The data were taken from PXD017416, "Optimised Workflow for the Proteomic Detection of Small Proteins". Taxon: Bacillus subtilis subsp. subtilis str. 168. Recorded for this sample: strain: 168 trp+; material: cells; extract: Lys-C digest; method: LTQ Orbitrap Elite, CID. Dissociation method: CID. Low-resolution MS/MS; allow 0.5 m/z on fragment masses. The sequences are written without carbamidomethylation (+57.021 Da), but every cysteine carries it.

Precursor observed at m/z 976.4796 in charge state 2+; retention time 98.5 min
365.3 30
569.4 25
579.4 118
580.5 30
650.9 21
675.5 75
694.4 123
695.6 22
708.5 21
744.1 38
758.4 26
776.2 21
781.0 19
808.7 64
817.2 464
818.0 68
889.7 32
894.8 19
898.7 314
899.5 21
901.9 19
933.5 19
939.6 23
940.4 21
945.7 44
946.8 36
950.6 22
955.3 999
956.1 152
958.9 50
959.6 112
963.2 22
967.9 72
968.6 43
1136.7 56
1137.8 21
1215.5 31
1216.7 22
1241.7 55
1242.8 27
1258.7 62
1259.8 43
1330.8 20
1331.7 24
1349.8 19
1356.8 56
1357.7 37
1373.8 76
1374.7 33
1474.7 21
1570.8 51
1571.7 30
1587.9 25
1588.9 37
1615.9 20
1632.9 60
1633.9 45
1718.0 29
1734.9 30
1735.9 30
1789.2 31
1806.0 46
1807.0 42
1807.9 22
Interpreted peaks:
mz,ion
365.3,y3 +FAK
579.4,y5 +TL
694.4,y6 +D
1136.7,y11
1349.8,y13 +NV
675.5,y13 2+
1632.9,y16 +PGE
817.2,y16 2+
898.7,y17 2+ +Y
1258.7,b12
1373.8,b13 +D
1474.7,b14 +T
1587.9,b15 +L
1734.9,b16 +F
1806.0,b17 +A
1331.7,y13-H2O
1615.9,y16-NH3
1241.7,b12-NH3
1356.8,b13-NH3
1570.8,b15-NH3
1718.0,b16-NH3
580.5,y5 13C
695.6,y6 13C
1137.8,y11 13C
1242.8,b12-NH3 13C
1259.8,b12 13C
1357.7,b13-NH3 13C
1374.7,b13 13C
1571.7,b15-NH3 13C
1633.9,y16 13C
1735.9,b16 13C
1807.0,b17 13C
Matches:
1) (carb)-IYPGENVGRGGDDTLFAK, probability 0.90
Mass error: +0.6 ppm
Share of listed intensity explained: 49%
Bond coverage: 10 of 17
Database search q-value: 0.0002
Species: Bacillus subtilis
Observed mass: 1950.945 Da